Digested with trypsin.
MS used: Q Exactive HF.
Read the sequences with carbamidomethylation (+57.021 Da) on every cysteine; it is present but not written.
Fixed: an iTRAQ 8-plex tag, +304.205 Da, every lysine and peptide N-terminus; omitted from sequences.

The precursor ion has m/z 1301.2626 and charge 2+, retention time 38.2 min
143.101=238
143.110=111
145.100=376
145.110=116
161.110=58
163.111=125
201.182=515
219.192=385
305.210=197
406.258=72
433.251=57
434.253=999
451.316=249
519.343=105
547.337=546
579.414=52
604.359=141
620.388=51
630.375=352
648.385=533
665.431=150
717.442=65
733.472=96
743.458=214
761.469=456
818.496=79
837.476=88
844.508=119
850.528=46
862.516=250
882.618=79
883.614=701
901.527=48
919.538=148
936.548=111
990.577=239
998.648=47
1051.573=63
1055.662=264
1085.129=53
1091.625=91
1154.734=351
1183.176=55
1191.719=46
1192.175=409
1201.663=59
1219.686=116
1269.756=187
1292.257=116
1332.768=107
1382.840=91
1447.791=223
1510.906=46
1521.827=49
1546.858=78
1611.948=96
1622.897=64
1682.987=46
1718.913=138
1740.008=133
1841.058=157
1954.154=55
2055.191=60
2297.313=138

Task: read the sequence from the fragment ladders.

The neutral mass is 2600.511 Da for the 2+ precursor at m/z 1301.2626.

Reading from the C-terminal end, the y series starts at water plus a proton (19.018):
y1 451.316: +432.298 = K(+304.21)
y2 883.614: +432.298 = K(+304.21)
y3 998.648: +115.034 = D
y4 1055.662: +57.014 = G
y5 1154.734: +99.072 = V
y6 1269.756: +115.022 = D
y7 1382.840: +113.084 = L/I
y8 1510.906: +128.066 = Q
y9 1611.948: +101.042 = T
y10 1682.987: +71.039 = A
y11 1740.008: +57.021 = G
y12 1841.058: +101.050 = T
y13 1954.154: +113.096 = L/I
y14 2055.191: +101.037 = T
MH+ exceeds the last y ion by 546.33, corresponding to a gap that may be E + L/I, after taking off the terminal +304.21 (this step gives no order)

b-ion series, N-terminus onward, starting at 1.007 (a proton):
b1 434.253: +433.246 = E with the terminal +304.21
b2 547.337: +113.084 = L/I
b3 648.385: +101.048 = T
b4 761.469: +113.084 = L/I
b5 862.516: +101.047 = T
b6 919.538: +57.022 = G
b7 990.577: +71.039 = A
b8 1091.625: +101.048 = T
b9 1219.686: +128.061 = Q
b10 1332.768: +113.082 = L/I
b11 1447.791: +115.023 = D
b12 1546.858: +99.067 = V
b14 1718.913: +172.055 = a gap that may be D + G (this step gives no order)
End of the b ladder to MH+ - H2O: 864.59 = possibly K(+304.21) + K(+304.21)

Spectrum assigned to ELTITGATQIDVGDKK (calc. 2600.515 Da). Note that the steps do not separate L from I.

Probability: 99%
Assignments: 305.210 cleaved tag | 406.258 a1+ | 434.253 b1+ | 451.316 y1+ | 519.343 a2+ | 547.337 b2+ | 620.388 a3+ | 630.375 b3-H2O+ | 648.385 b3+ | 733.472 a4+ | 743.458 b4-H2O+ | 761.469 b4+ | 844.508 b5-H2O+ | 862.516 b5+ | 883.614 y2+ | 901.527 b6-H2O+ | 919.538 b6+ | 990.577 b7+ | 998.648 y3+ | 1055.662 y4+ | 1091.625 b8+ | 1154.734 y5+ | 1201.663 b9-H2O+ | 1219.686 b9+ | 1269.756 y6+ | 1292.257 precursor-H2O++ | 1332.768 b10+ | 1382.840 y7+ | 1447.791 b11+ | 1510.906 y8+ | 1546.858 b12+ | 1611.948 y9+ | 1682.987 y10+ | 1718.913 b14+ | 1740.008 y11+ | 1841.058 y12+ | 1954.154 y13+ | 2055.191 y14+